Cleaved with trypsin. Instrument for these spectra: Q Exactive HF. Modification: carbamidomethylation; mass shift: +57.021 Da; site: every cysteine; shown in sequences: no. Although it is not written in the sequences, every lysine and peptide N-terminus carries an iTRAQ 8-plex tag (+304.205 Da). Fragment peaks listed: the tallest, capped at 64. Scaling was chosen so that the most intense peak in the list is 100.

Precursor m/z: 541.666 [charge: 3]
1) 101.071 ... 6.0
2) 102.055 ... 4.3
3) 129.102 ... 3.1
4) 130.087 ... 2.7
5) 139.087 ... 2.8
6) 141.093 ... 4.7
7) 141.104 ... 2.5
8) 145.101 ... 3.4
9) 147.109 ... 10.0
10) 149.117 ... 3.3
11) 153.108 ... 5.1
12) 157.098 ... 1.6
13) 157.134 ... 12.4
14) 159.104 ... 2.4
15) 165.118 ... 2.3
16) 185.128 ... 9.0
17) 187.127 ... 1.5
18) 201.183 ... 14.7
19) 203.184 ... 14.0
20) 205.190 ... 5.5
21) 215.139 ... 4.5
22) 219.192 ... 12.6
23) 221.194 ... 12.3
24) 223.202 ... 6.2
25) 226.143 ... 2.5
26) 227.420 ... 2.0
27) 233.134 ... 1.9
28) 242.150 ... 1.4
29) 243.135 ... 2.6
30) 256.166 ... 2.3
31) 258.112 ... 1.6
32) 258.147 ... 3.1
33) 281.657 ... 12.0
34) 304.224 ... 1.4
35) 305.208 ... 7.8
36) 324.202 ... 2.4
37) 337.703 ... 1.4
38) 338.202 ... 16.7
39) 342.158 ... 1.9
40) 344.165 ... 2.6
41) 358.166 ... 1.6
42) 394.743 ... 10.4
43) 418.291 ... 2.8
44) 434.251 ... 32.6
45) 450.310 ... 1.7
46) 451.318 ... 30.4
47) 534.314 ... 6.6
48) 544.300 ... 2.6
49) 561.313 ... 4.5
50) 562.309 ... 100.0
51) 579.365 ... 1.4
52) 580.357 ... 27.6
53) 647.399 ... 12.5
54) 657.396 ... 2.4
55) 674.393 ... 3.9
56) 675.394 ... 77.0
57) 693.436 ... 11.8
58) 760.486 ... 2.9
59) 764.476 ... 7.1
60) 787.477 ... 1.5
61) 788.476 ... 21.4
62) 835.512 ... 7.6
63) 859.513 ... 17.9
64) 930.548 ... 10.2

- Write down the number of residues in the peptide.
  Length: 9 residues.

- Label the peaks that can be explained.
  451.318	y1+ +K
580.357	y2+ +E
693.436	y3+ +L
764.476	y4+ +A
835.512	y5+ +A
434.251	b1+ +E
562.309	b2+ +Q
675.394	b3+ +I
788.476	b4+ +L
859.513	b5+ +A
930.548	b6+ +A
544.300	b2-H2O+
534.314	a2+
647.399	a3+
760.486	a4+
157.134	int(LA-CO)
185.128	int(LA)
215.139	int(LE-CO)
242.150	int(QI)
243.135	int(LE)
256.166	int(LAA)
101.071	imm. Q
102.055	imm. E
305.208	intact tag

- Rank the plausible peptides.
  EQILAALEK
Estimated probability: 99%

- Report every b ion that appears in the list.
  b1, b2, b3, b4, b5 and b6.

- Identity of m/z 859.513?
  Ion: b5+. m/z: 859.513. Corresponds to the first 5 residues (EQILA), charge 1+.